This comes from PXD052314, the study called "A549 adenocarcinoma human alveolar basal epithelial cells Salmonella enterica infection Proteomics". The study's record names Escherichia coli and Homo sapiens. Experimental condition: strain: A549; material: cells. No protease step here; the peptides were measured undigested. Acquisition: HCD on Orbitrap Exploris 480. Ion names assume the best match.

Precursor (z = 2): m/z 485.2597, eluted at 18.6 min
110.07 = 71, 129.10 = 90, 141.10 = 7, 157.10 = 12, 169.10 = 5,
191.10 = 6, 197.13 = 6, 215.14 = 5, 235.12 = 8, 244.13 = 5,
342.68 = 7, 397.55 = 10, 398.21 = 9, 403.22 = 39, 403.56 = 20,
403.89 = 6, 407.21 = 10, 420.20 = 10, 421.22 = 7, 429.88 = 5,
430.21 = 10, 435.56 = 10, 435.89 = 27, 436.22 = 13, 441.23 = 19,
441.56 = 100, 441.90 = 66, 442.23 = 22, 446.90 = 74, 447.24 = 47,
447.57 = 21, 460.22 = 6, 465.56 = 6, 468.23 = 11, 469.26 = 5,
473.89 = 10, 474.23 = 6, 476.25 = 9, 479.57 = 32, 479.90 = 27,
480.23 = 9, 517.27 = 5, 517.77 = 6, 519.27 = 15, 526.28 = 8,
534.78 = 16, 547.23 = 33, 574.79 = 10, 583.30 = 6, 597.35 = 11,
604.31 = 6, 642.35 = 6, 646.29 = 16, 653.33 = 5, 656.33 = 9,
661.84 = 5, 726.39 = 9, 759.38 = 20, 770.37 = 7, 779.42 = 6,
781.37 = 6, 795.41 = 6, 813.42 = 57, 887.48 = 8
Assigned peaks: 191.10 y2+ +TA, 597.35 y5+ +IRH, 726.39 y6+ +E, 813.42 y7+ +S, 407.21 y7++, 157.10 b2+ +GV, 244.13 b3+ +S, 779.42 b7+, 795.41 y7-H2O+, 398.21 y7-H2O++, 129.10 a2+, 476.25 parent-H2O++, 110.07 Imm-H
Best match: GVSEIRHTA (prob. 99%)
Modifications: none
Calculated mass: 968.5039 Da
Precursor error: +0.9 ppm
Explained intensity: 26%
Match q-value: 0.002
Precursor neutral mass: 968.505 Da